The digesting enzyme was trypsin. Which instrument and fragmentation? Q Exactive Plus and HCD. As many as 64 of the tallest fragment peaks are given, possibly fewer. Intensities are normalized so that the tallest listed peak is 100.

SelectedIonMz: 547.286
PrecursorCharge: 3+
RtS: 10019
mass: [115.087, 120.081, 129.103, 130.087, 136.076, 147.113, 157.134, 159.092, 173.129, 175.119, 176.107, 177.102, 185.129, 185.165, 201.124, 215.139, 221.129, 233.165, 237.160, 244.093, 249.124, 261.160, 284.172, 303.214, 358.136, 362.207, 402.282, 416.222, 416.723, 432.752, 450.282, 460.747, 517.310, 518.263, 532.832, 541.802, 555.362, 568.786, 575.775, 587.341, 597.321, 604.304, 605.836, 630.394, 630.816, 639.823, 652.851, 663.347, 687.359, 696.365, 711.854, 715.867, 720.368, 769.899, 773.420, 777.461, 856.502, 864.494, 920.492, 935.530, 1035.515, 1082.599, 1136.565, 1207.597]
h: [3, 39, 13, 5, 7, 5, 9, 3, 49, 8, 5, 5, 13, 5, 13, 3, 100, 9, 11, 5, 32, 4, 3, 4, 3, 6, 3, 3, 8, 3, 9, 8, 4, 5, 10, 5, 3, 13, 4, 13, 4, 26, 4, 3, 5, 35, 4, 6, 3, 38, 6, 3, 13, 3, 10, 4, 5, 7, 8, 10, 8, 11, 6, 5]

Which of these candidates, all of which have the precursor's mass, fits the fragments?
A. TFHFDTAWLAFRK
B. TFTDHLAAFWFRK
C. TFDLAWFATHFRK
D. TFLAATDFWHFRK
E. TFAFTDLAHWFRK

D, peptide TFLAATDFWHFRK. A count of matched b and y ions gives 7 for A, 6 for B, 7 for C, 18 for D and 7 for E.

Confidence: firm
Peaks accounted for: imm(F) = 120.081, y1-H2O = 129.103, y1-NH3 = 130.087, y1 = 147.113, internal-LA-CO = 157.134, imm(W) = 159.092, internal-LA = 185.129, a2 = 221.129, internal-FL-CO = 233.165, b2 = 249.124, internal-FL = 261.160, y2 = 303.214, b3 = 362.207, y3 = 450.282, y6++ = 460.747, y7++ = 518.263, y8++ = 568.786, y4 = 587.341, y9++ = 604.304, y10-H2O++ = 630.816, y10++ = 639.823, y11-H2O++ = 687.359, y11++ = 696.365, y12++ = 769.899, y5 = 773.420, y6 = 920.492, y7 = 1035.515, y8 = 1136.565, y9 = 1207.597